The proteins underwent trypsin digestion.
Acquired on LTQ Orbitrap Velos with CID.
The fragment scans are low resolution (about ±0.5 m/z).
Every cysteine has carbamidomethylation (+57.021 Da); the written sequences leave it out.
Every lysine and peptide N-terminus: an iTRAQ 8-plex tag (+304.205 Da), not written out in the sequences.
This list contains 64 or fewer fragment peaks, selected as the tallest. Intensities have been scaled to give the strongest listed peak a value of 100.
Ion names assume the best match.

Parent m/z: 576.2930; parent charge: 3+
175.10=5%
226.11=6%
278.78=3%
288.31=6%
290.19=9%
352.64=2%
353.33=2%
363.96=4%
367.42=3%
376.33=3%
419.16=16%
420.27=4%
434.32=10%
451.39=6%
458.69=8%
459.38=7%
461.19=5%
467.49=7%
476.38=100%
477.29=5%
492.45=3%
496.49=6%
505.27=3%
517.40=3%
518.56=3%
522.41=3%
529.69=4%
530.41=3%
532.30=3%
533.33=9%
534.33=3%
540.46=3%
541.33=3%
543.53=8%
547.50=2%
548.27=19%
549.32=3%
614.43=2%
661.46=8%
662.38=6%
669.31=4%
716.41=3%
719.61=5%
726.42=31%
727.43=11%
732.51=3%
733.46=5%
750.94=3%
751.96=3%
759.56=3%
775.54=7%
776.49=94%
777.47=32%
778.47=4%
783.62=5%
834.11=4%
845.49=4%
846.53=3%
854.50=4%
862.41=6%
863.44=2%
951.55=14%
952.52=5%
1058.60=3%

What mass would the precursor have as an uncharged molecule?
First m/z − 1.00728, then × 3: 1725.857 Da.

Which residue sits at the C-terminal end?
Arginine (R).

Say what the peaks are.
175.10 -> y1+ +R, 290.19 -> y2+ +D, 419.16 -> y3+ +E, 669.31 -> y5+ +LH, 726.42 -> y6+ +G, 854.50 -> y7+ +Q, 951.55 -> y8+ +P, 476.38 -> y8++, 434.32 -> b1+ +E, 548.27 -> b2+ +N, 661.46 -> b3+ +L, 776.49 -> b4+ +D, 1058.60 -> b7+ +PQG, 719.61 -> b10++ +LHE, 420.27 -> y3+ 13C, 549.32 -> b2+ 13C, 727.43 -> y6+ 13C, 777.47 -> b4+ 13C, 952.52 -> y8+ 13C

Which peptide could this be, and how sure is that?
ENLDPQGLHEDR (prob. 0.99)

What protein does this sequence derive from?
ATP-binding cassette sub-family C member 10 (Abcc10, D3ZX04, Rattus norvegicus), residues 1342 to 1353; number of other genes with the same peptide: 1.

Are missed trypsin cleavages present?
Missed cleavages: none.

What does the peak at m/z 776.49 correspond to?
m/z 776.49 is identified as b4+, representing the first 4 residues (ENLD), charge 1+.